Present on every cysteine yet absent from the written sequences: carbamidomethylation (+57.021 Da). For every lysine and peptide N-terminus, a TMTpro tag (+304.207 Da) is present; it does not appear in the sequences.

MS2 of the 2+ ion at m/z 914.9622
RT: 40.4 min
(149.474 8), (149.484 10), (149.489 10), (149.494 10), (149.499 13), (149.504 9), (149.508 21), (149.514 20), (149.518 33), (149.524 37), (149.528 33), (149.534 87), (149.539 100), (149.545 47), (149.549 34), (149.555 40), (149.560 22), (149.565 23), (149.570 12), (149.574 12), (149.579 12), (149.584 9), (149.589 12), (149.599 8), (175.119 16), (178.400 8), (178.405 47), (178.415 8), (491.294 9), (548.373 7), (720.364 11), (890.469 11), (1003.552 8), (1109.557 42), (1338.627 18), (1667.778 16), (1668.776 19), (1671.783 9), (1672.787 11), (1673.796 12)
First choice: WGGDGLLYSASQDR
Confidence: highly likely
Modifications: only the fixed ones; Chemical formula: C74[13C]7H122N20[15N]2O26; Error: +1.2 ppm; Cleavages seen: 5 of 13; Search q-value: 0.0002; Organism: Homo sapiens; Order not fixed by the main ion series: G2-D4, G5-L6, Y8-D13
Explained peaks: 175.119: y1 +R, 1109.557: y10, 1338.627: y13 +GGD, 491.294: b1 +W, 720.364: b4 +GGD, 890.469: b6 +GL, 1003.552: b7 +L

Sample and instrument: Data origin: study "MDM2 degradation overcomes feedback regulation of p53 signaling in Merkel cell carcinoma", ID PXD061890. The sample was prepared from Homo sapiens. Proteolysis: trypsin. Instrument used: Orbitrap Fusion Lumos. Fragmentation used: HCD.